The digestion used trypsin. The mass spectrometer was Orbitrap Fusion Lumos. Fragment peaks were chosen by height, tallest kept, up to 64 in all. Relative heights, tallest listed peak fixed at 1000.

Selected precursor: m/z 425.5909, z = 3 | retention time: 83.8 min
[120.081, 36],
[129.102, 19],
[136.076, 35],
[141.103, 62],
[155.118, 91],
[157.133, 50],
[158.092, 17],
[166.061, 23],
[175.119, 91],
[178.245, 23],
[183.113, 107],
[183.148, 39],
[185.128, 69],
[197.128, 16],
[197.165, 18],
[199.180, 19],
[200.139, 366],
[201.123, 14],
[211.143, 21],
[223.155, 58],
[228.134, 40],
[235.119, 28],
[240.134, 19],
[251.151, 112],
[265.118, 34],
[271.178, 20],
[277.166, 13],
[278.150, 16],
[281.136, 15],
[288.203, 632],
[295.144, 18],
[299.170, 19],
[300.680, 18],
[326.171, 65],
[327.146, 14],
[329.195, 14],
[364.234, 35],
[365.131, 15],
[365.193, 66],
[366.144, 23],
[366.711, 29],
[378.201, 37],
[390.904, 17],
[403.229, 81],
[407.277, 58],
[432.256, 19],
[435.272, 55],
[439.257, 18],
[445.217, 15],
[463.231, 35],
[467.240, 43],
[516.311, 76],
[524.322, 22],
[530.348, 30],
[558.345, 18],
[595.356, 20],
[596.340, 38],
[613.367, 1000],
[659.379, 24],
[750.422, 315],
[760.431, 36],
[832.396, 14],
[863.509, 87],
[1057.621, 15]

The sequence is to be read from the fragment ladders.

Precursor m/z = 425.5909, charge = 3+, neutral mass = 1273.751 Da.

For the y series, read from the C-terminus and start from water plus a proton (19.018):
y1 175.119: +156.101 = R
y2 288.203: +113.084 = L/I
y3 403.229: +115.026 = D
y4 516.311: +113.082 = L/I
y5 613.367: +97.056 = P
y6 750.422: +137.055 = H
y7 863.509: +113.087 = L/I
What remains between the final y ion and the whole peptide (MH+)? 411.25 = a gap (residues unknown)

b ladder as read from the N-terminus, with a proton (1.007) as the base:
b2 228.134: +227.127 = possibly A + R, or L/I + N, or Q + V (order not shown)
b3 299.170: +71.036 = A

b 299.170 plus y 863.509 differs from the neutral mass plus two protons by 113.09 = L/I

These steps get as far as [227.127]ALLHPLDLR, leaving the gaps open. Mass does not tell L from I, so L stands for either.

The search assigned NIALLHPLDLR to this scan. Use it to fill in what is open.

- NI: calculated 227.127, observed 227.127
The whole peptide comes to 1273.751 Da, against 1273.751 measured.

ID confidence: 99%
Peak labels:
m/z 157.133: int. IA-CO
m/z 158.092: y1-NH3
m/z 175.119: y1
m/z 183.148: int. PL-CO
m/z 185.128: int. IA
m/z 200.139: a2
m/z 211.143: int. PL
m/z 223.155: int. LH-CO
m/z 228.134: b2
m/z 235.119: int. HP
m/z 251.151: int. LH
m/z 271.178: a3
m/z 288.203: y2
m/z 299.170: b3
m/z 326.171: int. PLD
m/z 364.234: int. LLH
m/z 366.711: y6-H2O++
m/z 403.229: y3
m/z 432.256: y7++
m/z 435.272: int. ALLH
m/z 439.257: int. PLDL
m/z 463.231: int. HPLD
m/z 516.311: y4
m/z 524.322: y9++
m/z 595.356: y5-H2O
m/z 596.340: y5-NH3
m/z 613.367: y5
m/z 750.422: y6
m/z 863.509: y7